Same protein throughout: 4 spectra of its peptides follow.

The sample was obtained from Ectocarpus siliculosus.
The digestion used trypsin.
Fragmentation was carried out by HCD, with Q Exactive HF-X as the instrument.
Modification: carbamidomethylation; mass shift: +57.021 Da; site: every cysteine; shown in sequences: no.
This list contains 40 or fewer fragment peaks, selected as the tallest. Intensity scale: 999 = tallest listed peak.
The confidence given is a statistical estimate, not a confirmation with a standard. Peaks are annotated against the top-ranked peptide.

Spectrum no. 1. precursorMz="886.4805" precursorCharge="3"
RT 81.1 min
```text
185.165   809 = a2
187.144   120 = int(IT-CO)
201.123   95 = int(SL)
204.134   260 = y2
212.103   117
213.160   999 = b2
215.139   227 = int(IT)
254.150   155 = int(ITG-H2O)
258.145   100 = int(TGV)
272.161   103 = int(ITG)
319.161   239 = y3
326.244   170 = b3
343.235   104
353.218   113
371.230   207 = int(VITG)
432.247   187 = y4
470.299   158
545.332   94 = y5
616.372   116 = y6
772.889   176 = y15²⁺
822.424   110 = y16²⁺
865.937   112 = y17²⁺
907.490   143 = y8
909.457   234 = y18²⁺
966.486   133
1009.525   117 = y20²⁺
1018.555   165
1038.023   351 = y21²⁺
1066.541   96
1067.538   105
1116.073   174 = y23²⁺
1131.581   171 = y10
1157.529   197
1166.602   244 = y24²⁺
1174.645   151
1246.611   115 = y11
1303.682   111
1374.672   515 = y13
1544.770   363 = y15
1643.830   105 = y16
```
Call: IVITGVGSLSSVGIGADSHYQALLDGK 0.99

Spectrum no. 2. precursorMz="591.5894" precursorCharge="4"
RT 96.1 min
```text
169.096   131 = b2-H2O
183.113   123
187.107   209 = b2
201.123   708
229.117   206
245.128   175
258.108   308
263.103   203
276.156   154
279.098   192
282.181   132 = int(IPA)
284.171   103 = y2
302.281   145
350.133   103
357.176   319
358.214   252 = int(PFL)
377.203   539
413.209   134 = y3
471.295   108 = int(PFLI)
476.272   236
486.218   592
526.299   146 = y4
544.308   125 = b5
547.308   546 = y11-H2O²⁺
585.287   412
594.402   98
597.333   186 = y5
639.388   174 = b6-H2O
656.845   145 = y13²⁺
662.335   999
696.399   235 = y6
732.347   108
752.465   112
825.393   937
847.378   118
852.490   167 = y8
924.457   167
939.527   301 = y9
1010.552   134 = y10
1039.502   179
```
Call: VSPFLIPALISNTASGVVAIEHK 0.99

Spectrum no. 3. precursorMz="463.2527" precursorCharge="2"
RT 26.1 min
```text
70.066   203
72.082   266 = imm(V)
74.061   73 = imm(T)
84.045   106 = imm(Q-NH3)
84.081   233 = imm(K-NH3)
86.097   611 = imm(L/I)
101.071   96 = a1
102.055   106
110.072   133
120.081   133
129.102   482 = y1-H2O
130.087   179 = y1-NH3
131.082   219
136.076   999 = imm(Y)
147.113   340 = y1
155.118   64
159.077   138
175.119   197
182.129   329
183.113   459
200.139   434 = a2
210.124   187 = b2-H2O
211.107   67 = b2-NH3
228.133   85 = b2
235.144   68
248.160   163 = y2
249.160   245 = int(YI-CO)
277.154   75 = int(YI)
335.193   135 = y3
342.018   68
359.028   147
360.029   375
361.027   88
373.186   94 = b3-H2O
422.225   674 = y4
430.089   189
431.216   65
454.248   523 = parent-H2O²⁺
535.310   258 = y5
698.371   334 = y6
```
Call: QVYISSTK 0.99

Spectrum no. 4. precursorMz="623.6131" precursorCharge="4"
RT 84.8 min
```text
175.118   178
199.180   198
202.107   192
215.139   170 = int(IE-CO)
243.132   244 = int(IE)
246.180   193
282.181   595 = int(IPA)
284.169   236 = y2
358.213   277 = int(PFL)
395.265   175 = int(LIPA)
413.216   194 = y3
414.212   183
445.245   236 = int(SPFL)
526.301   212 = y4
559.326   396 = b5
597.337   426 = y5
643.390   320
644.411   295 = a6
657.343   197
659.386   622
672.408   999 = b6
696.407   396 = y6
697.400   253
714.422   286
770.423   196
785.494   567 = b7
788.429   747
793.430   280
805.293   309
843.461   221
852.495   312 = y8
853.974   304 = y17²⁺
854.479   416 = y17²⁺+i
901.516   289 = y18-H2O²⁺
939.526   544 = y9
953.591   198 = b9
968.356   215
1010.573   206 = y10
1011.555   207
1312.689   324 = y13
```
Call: KVSPFLIPALISNTASGVVAIEHK 0.99

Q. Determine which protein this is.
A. Nodulation protein E (KAS, D8LRQ2).

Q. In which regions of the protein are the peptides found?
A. IVITGVGSLSSVGIGADSHYQALLDGK (69-95), KVSPFLIPALISNTASGVVAIEHK (196-219), VSPFLIPALISNTASGVVAIEHK (197-219), QVYISSTK (400-407).

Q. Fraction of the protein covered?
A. covered=59; length=489 residues; coverage=12%